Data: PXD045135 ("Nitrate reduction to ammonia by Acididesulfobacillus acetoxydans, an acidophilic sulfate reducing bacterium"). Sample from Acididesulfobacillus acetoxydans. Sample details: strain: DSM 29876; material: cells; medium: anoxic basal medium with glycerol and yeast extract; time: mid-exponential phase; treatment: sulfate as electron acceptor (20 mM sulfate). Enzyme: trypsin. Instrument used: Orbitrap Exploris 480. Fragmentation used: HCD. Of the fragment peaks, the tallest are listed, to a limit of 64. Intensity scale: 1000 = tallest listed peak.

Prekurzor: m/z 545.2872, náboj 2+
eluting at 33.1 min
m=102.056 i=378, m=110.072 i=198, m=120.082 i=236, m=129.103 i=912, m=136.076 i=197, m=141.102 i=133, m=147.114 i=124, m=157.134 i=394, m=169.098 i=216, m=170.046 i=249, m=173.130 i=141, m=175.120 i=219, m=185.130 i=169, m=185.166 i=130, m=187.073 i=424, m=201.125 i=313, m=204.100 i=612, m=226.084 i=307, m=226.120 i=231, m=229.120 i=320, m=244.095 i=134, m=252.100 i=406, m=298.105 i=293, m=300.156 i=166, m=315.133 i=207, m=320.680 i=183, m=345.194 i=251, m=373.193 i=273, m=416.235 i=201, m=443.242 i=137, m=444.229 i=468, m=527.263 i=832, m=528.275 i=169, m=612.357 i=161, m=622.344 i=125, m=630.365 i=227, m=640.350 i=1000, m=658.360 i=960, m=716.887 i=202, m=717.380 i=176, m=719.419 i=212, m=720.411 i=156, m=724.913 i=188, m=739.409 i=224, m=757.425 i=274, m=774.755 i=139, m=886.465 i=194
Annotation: 204.100 y2; 717.380 y7; 169.098 b2; 226.120 b3; 373.193 b4; 444.229 b5; 658.360 b7; 757.425 b8; 886.465 b9; 187.073 y2-NH3; 315.133 y3-H2O; 528.275 y5-NH3; 527.263 b6-H2O; 640.350 b7-H2O; 739.409 b8-H2O; 141.102 a2; 345.194 a4; 416.235 a5; 630.365 a7; 201.125 internal-VE-CO; 226.084 internal-EN-H2O; 229.120 internal-VE; 244.095 internal-EN; 102.056 imm(E); 120.082 imm(F)
Best hit: PAGFATLVENA [0.99]
Mods: none; Chemical formula: C49H76N12O16; Calculated monoisotopic mass: 1088.5502 Da; Precursor error: +8.8 ppm; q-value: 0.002; Source protein: Triosephosphate isomerase (tpiA, A0A8S0WVL2); Measured neutral mass: 1088.560 Da; Specificity: one end was not made by the enzyme; Order not fixed by the main ion series: P1-A2, T6-L7, N10-A11